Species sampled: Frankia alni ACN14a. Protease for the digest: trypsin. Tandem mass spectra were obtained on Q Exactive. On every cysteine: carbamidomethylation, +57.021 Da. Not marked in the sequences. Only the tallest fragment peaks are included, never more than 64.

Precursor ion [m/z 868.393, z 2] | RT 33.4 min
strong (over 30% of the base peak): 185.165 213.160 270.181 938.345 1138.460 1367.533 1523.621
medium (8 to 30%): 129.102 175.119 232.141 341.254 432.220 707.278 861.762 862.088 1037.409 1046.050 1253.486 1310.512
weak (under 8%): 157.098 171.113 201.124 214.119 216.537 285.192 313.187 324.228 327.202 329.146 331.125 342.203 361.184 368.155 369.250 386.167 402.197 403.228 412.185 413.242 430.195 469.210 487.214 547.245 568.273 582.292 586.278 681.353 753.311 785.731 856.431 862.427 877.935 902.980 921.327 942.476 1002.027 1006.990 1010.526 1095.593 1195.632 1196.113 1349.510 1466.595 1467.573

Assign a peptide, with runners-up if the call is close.
VIGVGGDTVACCDAEGR (confidence 0.99)

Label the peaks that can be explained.
| m/z | ion |
|---|---|
| 1367.533 | y_13 |
| 938.345 | y_8 |
| 270.181 | b_3 |
| 185.165 | a_2 |
| 1523.621 | y_15 |
| 213.160 | b_2 |
| 1138.460 | y_10 |
| 1037.409 | y_9 |
| 1310.512 | y_12 |
| 432.220 | y_4 |
| 341.254 | a_4 |
| 129.102 | GV-CO internal |
| 707.278 | y_6 |
| 232.141 | y_2 |
| 175.119 | y_1 |
| 1253.486 | y_11 |
| 1466.595 | y_14 |
| 1349.510 | y_13-H2O |
| 547.245 | y_5 |
| 157.098 | GV internal |
| 331.125 | GGDT internal |
| 201.124 | TV internal |
| 369.250 | b_4 |
| 361.184 | y_3 |
| 171.113 | IG internal |
| 327.202 | IGVG internal |
| 329.146 | VGGD internal |
| 214.119 | GVG internal |
| 921.327 | y_8-NH3 |
| 753.311 | y_15-H2O 2+ |
| 681.353 | b_8-H2O |

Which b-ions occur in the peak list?
b2, b3 and b4.

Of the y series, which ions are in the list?
y1, y2, y3, y4, y5, y6, y8, y9, y10, y11, y12, y13, y14 and y15.